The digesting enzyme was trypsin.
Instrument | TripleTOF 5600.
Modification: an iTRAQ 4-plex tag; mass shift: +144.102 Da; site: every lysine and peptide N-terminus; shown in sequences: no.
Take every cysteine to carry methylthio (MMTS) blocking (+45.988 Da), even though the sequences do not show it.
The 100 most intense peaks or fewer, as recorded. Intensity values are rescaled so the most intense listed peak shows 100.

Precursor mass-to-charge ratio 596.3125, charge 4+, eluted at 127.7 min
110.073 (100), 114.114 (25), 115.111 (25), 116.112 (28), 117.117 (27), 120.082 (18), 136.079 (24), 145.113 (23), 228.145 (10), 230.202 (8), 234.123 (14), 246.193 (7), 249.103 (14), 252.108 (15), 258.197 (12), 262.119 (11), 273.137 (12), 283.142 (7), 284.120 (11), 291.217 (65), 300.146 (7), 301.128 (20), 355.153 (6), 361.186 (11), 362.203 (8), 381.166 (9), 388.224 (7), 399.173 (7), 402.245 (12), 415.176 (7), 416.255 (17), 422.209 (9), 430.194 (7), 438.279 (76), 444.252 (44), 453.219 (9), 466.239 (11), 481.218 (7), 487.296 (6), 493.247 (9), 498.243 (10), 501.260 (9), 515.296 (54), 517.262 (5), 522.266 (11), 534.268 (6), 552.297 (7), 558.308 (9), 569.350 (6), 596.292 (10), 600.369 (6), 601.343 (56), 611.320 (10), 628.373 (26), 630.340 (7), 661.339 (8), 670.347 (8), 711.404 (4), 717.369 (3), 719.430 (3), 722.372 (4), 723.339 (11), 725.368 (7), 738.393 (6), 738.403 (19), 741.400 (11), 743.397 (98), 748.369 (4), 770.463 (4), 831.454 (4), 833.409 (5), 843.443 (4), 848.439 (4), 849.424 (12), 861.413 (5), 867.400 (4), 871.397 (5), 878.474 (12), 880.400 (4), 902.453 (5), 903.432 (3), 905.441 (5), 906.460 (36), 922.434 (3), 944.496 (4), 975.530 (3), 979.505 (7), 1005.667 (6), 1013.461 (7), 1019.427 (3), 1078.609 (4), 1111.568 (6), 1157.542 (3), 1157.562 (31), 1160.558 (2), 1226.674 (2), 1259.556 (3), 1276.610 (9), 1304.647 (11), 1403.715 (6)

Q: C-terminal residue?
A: Lysine, written K.

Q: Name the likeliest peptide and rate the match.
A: {"LGEALDYHNFVLQHYFK": "confident"}

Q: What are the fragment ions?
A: 110.073 (immonium H) | 743.397 (b(6)) | 438.279 (y(2)) | 291.217 (y(1)) | 601.343 (y(3)) | 515.296 (b(4)) | 444.252 (b(3)) | 906.460 (b(7)) | 1157.562 (b(9)) | 116.112 (reporter) | 117.117 (reporter) | 628.373 (b(5)) | 115.111 (reporter) | 114.114 (reporter) | 301.128 (int. YH) | 738.403 (y(4)) | 120.082 (immonium F) | 416.255 (a(3)) | 252.108 (int. HN) | 234.123 (int. NF-CO) | 878.474 (a(7)) | 258.197 (b(1)) | 849.424 (y(5)-NH3) | 522.266 (b(8)^2) | 1304.647 (b(10)) | 262.119 (int. NF) | 361.186 (y(4)-NH3^2) | 498.243 (int. HNFV) | 230.202 (a(1)) | 399.173 (int. HNF) | 487.296 (a(4)) | 1403.715 (b(11)) | 1078.609 (y(7))

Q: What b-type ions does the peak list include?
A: b1, b3, b4, b5, b6, b7, b8, b9, b10 and b11.